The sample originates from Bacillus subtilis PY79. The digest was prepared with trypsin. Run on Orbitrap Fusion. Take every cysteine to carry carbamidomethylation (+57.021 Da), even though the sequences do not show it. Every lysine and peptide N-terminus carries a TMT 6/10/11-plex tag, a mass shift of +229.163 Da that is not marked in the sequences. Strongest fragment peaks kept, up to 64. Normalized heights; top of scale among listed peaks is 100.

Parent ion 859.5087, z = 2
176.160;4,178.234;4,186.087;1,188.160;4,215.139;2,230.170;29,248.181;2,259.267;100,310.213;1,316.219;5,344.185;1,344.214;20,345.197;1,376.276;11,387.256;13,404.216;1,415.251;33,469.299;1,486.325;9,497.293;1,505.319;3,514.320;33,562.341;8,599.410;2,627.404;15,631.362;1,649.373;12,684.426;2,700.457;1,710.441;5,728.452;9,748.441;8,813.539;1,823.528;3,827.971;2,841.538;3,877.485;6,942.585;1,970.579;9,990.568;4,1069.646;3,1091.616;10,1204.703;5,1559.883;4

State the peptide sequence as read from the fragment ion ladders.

Taking the precursor at m/z 859.5087 with its charge of 2+, we get a neutral mass of 1717.003 Da.

Reading the y ions from the C-terminus, with water plus a proton (19.018) as the start:
y1 376.276: +357.258 = K(+229.16)
y2 505.319: +129.043 = E
y3 562.341: +57.022 = G
y4 649.373: +87.032 = S
y5 748.441: +99.068 = V
y6 877.485: +129.044 = E
y7 990.568: +113.083 = L/I
y8 1091.616: +101.048 = T
y9 1204.703: +113.087 = L/I
End of the y ladder to MH+: 513.31 = a mass that would fit F + H, or Q + R, after taking off the terminal +229.16

b series, read from the N-terminus, beginning at a proton (1.007):
b1 344.214: +343.207 = N with the terminal +229.16
b2 415.251: +71.037 = A
b3 514.320: +99.069 = V
b4 627.404: +113.084 = L/I
b5 728.452: +101.048 = T
b6 841.538: +113.086 = L/I
b7 970.579: +129.041 = E
b8 1069.646: +99.067 = V

The sequence assigned to this spectrum is NAVITLEVSGEK, and its computed mass is 1717.003 Da. Caveat: nothing in these steps tells L from I.

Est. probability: 0.99
Peak identities:
| m/z | ion |
|---|---|
| 215.139 | internal-IT |
| 230.170 | intact tag |
| 316.219 | a1 |
| 344.185 | internal-TLE |
| 344.214 | b1 |
| 376.276 | y1 |
| 387.256 | a2 |
| 415.251 | b2 |
| 486.325 | a3 |
| 497.293 | b3-NH3 |
| 505.319 | y2 |
| 514.320 | b3 |
| 562.341 | y3 |
| 599.410 | a4 |
| 627.404 | b4 |
| 631.362 | y4-H2O |
| 649.373 | y4 |
| 700.457 | a5 |
| 710.441 | b5-H2O |
| 728.452 | b5 |
| 748.441 | y5 |
| 813.539 | a6 |
| 823.528 | b6-H2O |
| 841.538 | b6 |
| 877.485 | y6 |
| 942.585 | a7 |
| 970.579 | b7 |
| 990.568 | y7 |
| 1069.646 | b8 |
| 1091.616 | y8 |
| 1204.703 | y9 |